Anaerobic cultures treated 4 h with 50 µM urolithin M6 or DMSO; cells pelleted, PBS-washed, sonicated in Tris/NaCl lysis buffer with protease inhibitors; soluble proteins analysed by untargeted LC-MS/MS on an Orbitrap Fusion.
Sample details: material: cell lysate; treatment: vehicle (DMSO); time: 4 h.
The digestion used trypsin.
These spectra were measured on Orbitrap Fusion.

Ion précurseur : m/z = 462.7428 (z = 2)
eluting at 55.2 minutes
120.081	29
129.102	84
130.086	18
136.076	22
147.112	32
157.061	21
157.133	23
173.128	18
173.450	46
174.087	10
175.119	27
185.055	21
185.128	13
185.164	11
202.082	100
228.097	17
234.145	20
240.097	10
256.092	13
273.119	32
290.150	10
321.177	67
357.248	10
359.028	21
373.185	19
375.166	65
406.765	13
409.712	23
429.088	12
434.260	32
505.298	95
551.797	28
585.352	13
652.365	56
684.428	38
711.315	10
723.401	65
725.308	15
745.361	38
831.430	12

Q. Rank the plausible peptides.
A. SNAFAISSK (99%)

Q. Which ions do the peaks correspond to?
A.
147.112: y1 +K
234.145: y2 +S
321.177: y3 +S
434.260: y4 +I
505.298: y5 +A
652.365: y6 +F
723.401: y7 +A
202.082: b2 +SN
273.119: b3 +A
129.102: y1-H2O
130.086: y1-NH3
185.055: b2-NH3
256.092: b3-NH3
174.087: a2
157.133: internal-AI-CO
185.128: internal-AI
290.150: internal-AFA
120.081: imm(F)

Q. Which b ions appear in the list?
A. b2 and b3.

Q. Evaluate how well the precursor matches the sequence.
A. Since the calculated m/z is 462.7429, the error works out to -0.2 ppm.

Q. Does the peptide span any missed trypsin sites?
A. None.

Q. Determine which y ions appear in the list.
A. y1, y2, y3, y4, y5, y6 and y7.